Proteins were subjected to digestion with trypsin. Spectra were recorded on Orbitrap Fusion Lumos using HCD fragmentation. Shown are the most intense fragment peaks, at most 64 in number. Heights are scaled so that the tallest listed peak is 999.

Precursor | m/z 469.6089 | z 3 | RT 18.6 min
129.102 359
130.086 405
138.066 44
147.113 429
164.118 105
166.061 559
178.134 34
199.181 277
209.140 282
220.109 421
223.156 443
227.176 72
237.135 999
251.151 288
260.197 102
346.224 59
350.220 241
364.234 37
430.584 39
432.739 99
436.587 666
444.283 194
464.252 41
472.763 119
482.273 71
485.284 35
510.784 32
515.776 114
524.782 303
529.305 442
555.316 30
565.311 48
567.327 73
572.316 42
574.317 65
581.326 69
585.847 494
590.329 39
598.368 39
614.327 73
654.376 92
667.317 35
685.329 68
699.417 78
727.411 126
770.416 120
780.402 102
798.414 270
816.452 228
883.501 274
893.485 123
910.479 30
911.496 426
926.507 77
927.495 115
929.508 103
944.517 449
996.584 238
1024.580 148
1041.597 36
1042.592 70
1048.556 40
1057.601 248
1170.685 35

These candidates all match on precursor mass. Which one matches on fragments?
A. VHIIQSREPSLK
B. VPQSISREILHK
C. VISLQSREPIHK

A

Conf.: high
Labelled peaks:
147.113	y1
260.197	y2
444.283	y4
816.452	y7
944.517	y8
472.763	y8(2+)
1057.601	y9
529.305	y9(2+)
1170.685	y10
585.847	y10(2+)
654.376	y11(2+)
436.587	y11(3+)
237.135	b2
350.220	b3
482.273	b8(2+)
574.317	b10(2+)
129.102	y1-H2O
130.086	y1-NH3
555.316	y5-H2O
926.507	y8-H2O
927.495	y8-NH3
464.252	y8-NH3(2+)
565.311	b10-H2O(2+)
209.140	a2
199.181	internal II-CO
223.156	internal HI-CO
227.176	internal II
251.151	internal HI
364.234	internal HII
485.284	internal IQSR